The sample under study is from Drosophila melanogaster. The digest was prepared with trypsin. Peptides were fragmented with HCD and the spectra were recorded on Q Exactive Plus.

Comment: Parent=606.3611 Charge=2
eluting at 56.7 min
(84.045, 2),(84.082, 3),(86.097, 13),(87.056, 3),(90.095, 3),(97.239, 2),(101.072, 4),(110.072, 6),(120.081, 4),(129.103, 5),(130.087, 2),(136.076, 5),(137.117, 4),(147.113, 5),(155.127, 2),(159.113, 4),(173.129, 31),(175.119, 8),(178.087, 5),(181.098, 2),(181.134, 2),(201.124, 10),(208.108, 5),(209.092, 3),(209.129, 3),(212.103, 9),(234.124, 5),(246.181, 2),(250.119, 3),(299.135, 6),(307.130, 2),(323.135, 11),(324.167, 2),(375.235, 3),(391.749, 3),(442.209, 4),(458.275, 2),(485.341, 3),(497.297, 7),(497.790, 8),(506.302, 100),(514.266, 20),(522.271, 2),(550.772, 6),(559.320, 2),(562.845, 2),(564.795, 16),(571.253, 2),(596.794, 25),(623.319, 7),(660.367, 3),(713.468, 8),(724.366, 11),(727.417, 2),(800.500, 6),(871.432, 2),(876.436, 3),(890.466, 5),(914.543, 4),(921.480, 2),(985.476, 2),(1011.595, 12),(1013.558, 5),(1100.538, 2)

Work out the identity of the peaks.
175.12	y(1)
713.47	y(6)
800.50	y(7)
914.54	y(8)
1011.60	y(9)
506.30	y(9)++
562.85	y(10)++
201.12	b(2)
391.75	y(7)-H2O++
497.30	y(9)-H2O++
497.79	y(9)-NH3++
173.13	a(2)
212.10	int. PN
299.14	int. PNS
84.08	immonium K-NH3
86.10	immonium L/I
87.06	immonium N

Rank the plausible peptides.
SLPNSPSLLKR
How sure: 99%
Looks chimeric with: QPNFTTM(+15.99)SLR, charge 2, m/z 605.80; its peaks: y(3) 375.24, y(4) 522.27, y(5) 623.32, y(6) 724.37, y(7) 871.43, y(8) 985.48